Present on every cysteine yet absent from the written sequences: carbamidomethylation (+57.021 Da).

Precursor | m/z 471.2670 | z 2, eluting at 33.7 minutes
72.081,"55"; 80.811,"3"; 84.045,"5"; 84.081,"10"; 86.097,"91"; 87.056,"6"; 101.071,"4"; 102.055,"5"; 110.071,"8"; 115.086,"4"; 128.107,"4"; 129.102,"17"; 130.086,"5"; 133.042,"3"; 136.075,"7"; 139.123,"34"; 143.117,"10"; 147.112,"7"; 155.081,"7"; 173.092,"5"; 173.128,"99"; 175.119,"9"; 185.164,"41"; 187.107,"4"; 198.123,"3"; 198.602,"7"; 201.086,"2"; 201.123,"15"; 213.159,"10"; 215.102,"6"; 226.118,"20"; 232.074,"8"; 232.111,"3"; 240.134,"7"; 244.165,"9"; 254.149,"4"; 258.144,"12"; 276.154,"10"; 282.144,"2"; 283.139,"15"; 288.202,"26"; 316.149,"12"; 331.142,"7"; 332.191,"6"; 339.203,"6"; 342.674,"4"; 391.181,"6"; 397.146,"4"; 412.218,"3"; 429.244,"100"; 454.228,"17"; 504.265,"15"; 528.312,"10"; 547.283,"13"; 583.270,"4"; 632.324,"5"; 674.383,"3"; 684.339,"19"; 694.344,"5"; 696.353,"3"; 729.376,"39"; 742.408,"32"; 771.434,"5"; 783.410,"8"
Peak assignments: 72.081 [imm V], 84.045 [imm E-H2O], 84.081 [imm K-NH3], 86.097 [imm L/I], 101.071 [imm Q], 102.055 [imm E], 129.102 [y1-H2O], 130.086 [y1-NH3], 147.112 [y1], 185.164 [a2], 213.159 [b2], 258.144 [y2-H2O], 276.154 [y2], 339.203 [internal-PQL], 391.181 [y3], 454.228 [internal-PQLD], 504.265 [y4], 583.270 [internal-PQLDE], 632.324 [y5], 729.376 [y6]
Peptide call: IVPQLDEK
Reliability: 0.99
Mods: none | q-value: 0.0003 | From protein: Putative signal transducing adapter molecule (Stam) (G4VN39) | Observed mass: 940.519 Da | Residues the ladder does not order: I1-V2

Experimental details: The biological material was derived from Schistosoma mansoni. Protease: trypsin. Recorded on Q Exactive HF.